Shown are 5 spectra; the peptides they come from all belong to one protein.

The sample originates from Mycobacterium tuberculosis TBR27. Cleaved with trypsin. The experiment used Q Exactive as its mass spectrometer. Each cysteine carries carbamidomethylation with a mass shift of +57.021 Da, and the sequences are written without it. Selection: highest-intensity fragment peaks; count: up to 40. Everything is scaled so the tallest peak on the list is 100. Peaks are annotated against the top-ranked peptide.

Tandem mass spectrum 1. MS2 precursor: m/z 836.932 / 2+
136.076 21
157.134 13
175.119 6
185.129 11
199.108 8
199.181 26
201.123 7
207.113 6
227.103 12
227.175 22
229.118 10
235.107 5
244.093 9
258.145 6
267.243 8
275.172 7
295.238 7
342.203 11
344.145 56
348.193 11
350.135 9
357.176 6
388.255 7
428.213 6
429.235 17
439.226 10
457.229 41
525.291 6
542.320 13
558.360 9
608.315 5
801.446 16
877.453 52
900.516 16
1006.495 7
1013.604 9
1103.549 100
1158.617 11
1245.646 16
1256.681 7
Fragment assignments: 175.119 (y1); 199.108 (PT internal); 199.181 (a2); 201.123 (LD-CO internal); 227.103 (PE internal); 227.175 (b2); 229.118 (LD internal); 342.203 (b3); 344.145 (LDD internal); 357.176 (PTAS internal); 428.213 (PTASA internal); 429.235 (a4); 439.226 (y9++); 457.229 (b4); 608.315 (y6); 877.453 (y9); 1006.495 (y10); 1103.549 (y11)
Shortlist:
1. ILDDLPEPTASAAFGR (confidence 99%)

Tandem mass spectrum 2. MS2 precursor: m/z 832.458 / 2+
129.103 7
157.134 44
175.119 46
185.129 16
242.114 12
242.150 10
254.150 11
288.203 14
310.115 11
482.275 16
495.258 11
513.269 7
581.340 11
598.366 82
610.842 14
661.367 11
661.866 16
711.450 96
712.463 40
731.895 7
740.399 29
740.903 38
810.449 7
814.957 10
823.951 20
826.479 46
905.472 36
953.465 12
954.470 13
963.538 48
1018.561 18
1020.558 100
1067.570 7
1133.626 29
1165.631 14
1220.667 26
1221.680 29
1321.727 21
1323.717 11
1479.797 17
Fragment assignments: 157.134 (a2); 175.119 (y1); 185.129 (b2); 242.150 (b3); 288.203 (y2); 310.115 (GHD internal); 482.275 (y8++); 513.269 (b6-H2O); 581.340 (y5-NH3); 598.366 (y5); 610.842 (y11++); 661.367 (y12++); 661.866 (y12++ isotope); 711.450 (y6); 712.463 (y6 isotope); 731.895 (y14-NH3++); 740.399 (y14++); 740.903 (y14++ isotope); 823.951 (parent-NH3++); 826.479 (y7); 953.465 (b10); 954.470 (b10 isotope); 963.538 (y8); 1020.558 (y9); 1220.667 (y11); 1221.680 (y11 isotope); 1321.727 (y12); 1479.797 (y14)
Shortlist:
1. AIGTTSLGHDLPNVLR (confidence 99%)

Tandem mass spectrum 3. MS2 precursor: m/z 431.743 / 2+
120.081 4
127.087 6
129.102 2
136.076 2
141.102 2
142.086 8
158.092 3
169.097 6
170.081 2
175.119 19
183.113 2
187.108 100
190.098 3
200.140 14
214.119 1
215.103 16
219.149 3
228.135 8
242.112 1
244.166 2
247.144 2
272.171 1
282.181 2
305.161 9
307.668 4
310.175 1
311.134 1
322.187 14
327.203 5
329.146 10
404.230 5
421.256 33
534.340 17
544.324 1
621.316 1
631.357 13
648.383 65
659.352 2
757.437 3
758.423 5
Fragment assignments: 120.081 (imm(F)); 158.092 (y1-NH3); 175.119 (y1); 187.108 (a2); 200.140 (NI-CO internal); 214.119 (VN internal); 215.103 (b2); 219.149 (VF-CO internal); 228.135 (NI internal); 247.144 (VF internal); 305.161 (y2-NH3); 311.134 (b3-H2O); 322.187 (y2); 327.203 (VNI internal); 329.146 (b3); 404.230 (y3-NH3); 421.256 (y3); 534.340 (y4); 631.357 (y5-NH3); 648.383 (y5)
Shortlist:
1. DVNIVFR (confidence 99%)

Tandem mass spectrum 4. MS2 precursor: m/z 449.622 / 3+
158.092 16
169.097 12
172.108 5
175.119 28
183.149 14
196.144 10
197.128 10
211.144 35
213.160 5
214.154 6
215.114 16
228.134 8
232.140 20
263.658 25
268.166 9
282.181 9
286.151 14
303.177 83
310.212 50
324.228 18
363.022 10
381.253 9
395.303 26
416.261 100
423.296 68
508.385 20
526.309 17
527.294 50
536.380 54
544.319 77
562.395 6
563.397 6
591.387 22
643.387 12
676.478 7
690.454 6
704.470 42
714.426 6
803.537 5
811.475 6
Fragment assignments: 158.092 (y1-NH3); 169.097 (PA internal); 175.119 (y1); 183.149 (a2); 211.144 (b2); 213.160 (LV internal); 215.114 (y2-NH3); 228.134 (VQ internal); 232.140 (y2); 268.166 (PAV internal); 282.181 (LPA internal); 286.151 (y3-NH3); 303.177 (y3); 310.212 (PLV internal); 324.228 (b3); 381.253 (VLPA internal); 395.303 (a4); 416.261 (y4); 423.296 (b4); 508.385 (a5); 527.294 (y5-NH3); 536.380 (b5); 544.319 (y5); 591.387 (PLVLPA internal); 643.387 (y6); 676.478 (a7); 704.470 (b7); 714.426 (y7); 803.537 (b8); 811.475 (y8)
Shortlist:
1. LPLVLPAVQIAGR (confidence 99%)

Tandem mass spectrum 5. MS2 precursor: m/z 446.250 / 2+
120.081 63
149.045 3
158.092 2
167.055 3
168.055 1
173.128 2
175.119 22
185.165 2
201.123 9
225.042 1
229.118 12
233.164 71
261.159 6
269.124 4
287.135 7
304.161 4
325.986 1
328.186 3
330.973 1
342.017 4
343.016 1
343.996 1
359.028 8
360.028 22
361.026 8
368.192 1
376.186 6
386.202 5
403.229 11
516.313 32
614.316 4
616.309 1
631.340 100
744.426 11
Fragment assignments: 120.081 (imm(F)); 158.092 (y1-NH3); 175.119 (y1); 201.123 (ID-CO internal); 229.118 (ID internal); 233.164 (a2); 261.159 (b2); 287.135 (y2-NH3); 304.161 (y2); 328.186 (DIV internal); 376.186 (b3); 386.202 (y3-NH3); 403.229 (y3); 516.313 (y4); 614.316 (y5-NH3); 631.340 (y5); 744.426 (y6)
Shortlist:
1. FIDIVER (confidence 99%)

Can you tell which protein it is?
Uncharacterized protein Rv2715 (Rv2715, P9WNH3).

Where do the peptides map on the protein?
DVNIVFR (142-148), LPLVLPAVQIAGR (164-176), AIGTTSLGHDLPNVLR (181-196), ILDDLPEPTASAAFGR (197-212), FIDIVER (285-291).

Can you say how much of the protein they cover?
59 of 341 residues (17%).